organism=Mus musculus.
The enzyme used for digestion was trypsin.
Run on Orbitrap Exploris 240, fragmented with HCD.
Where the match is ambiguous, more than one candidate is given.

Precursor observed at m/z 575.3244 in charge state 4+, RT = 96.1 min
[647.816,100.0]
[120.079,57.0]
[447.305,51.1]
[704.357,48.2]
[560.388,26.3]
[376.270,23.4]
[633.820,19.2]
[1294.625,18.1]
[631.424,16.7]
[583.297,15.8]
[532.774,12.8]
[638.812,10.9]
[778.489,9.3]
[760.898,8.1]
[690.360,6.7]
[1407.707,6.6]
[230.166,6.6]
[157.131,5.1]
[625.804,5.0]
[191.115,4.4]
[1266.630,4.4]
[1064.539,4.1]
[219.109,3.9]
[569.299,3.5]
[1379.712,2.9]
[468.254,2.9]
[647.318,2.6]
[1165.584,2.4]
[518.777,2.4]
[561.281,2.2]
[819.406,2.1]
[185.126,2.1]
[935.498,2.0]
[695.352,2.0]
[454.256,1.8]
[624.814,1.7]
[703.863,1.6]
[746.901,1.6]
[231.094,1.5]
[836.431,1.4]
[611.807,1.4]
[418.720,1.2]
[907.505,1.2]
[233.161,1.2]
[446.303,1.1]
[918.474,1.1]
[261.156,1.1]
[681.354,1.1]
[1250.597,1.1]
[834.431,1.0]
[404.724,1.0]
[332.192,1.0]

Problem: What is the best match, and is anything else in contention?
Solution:
  (tmt)-ARESYVETELIFALAK(tmt) (confidence 0.99)

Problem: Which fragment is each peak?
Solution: 376.270 (y1); 447.305 (y2); 560.388 (y3); 631.424 (y4); 778.489 (y5); 836.431 (b5); 418.720 (b5²⁺); 935.498 (b6); 468.254 (b6²⁺); 1064.539 (b7); 532.774 (b7²⁺); 1165.584 (b8); 583.297 (b8²⁺); 1294.625 (b9); 647.816 (b9²⁺); 1407.707 (b10); 704.357 (b10²⁺); 760.898 (b11²⁺); 834.431 (b12²⁺); 819.406 (b5-NH3); 918.474 (b6-NH3); 638.812 (b9-H2O²⁺); 695.352 (b10-H2O²⁺); 907.505 (a6); 1266.630 (a9); 1379.712 (a10); 157.131 (internal-AL-CO); 185.126 (internal-AL); 191.115 (internal-FA-CO); 219.109 (internal-FA); 231.094 (internal-ET); 233.161 (internal-IF-CO); 261.156 (internal-IF); 332.192 (internal-IFA); 120.079 (imm F); 230.166 (intact tag)

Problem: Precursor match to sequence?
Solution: Referenced to the computed m/z of 575.3332, the error is -15.3 ppm.

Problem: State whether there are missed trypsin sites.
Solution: 1, located after R2.